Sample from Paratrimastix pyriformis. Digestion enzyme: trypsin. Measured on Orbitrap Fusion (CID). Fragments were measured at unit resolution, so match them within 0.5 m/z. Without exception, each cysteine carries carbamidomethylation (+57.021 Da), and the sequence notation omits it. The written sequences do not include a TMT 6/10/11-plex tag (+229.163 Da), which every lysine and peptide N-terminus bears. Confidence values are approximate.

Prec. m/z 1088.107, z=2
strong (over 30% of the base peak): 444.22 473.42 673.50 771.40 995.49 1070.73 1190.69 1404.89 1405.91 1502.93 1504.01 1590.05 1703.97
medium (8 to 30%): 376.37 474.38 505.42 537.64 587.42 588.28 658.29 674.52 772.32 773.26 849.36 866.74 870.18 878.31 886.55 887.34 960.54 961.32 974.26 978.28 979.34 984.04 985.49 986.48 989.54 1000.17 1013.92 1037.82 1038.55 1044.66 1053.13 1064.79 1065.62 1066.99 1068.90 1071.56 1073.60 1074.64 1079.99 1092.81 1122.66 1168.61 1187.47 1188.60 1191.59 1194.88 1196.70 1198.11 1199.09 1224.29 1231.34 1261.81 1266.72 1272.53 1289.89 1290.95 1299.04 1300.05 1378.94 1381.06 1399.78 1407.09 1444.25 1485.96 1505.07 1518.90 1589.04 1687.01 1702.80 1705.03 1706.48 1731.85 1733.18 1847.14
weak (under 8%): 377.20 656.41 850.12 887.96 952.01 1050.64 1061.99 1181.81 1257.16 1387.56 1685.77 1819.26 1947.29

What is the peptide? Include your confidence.
VDNDGFTIVVDLANPK
Confidence: 0.99

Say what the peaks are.
y1 +K 376.37, y2 +P 473.42, y3 +N 587.42, y4 +A 658.29, y5 +L 771.40, y6 +D 886.55, y7 +V 985.49, y10 +TIV 1299.04, y12 +GF 1502.93, y14 +ND 1731.85, y14++ 866.74, y15 +D 1847.14, b2 +VD 444.22, b4 +ND 673.50, b9 1190.69, b10 +V 1289.89, b11 +D 1404.89, b13 +LA 1589.04, b14 +N 1702.80, y12-NH3 1485.96, b4-NH3 656.41, b7-H2O 960.54, b8-H2O 1073.60, b11-NH3 1387.56, b14-NH3 1685.77, y1 isotope 377.20, y2 isotope 474.38, b4 isotope 674.52, y5 isotope 772.32, b9 isotope 1191.59, y10 isotope 1300.05, b11 isotope 1405.91, y12 isotope 1504.01

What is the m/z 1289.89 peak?
The peak at m/z 1289.89 belongs to b10, i.e. the first 10 residues (VDNDGFTIVV), charge 1+.